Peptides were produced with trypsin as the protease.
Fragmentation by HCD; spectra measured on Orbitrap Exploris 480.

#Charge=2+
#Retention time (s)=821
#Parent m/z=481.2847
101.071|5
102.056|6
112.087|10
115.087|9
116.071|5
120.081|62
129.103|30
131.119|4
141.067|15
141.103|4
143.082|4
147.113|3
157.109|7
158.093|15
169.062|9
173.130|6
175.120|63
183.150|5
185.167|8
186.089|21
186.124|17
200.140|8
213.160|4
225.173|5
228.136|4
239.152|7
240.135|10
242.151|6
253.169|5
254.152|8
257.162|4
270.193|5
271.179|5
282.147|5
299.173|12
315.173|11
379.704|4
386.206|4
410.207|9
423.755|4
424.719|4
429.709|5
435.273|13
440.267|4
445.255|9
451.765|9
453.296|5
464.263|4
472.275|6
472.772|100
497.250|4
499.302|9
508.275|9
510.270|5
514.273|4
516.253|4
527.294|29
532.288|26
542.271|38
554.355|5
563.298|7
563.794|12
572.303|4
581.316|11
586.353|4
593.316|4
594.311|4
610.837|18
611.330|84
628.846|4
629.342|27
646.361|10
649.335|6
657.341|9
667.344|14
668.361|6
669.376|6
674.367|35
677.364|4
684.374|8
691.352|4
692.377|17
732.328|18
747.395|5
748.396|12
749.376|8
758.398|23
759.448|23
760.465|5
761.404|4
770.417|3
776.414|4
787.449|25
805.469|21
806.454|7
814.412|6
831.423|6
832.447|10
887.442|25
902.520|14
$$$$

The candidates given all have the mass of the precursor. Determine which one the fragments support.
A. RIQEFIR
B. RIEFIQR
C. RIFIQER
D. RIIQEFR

Result: A, RIQEFIR.

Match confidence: 98%
Ion assignments: precursor-NH3++ 472.772, y1 175.120, imm. F 120.081, b5 674.367, b4 527.294, b6 787.449, y6 805.469, y5 692.377, y1-NH3 158.093, y3 435.273, imm. R-NH3 112.087, b5-NH3 657.341, a4 499.302, y1-H2O 157.109, precursor-H2O++ 472.275, imm. E 102.056, b2-NH3 253.169, b4-NH3 510.270, y2-NH3 271.179, imm. Q 101.071, b2 270.193, b6-NH3 770.417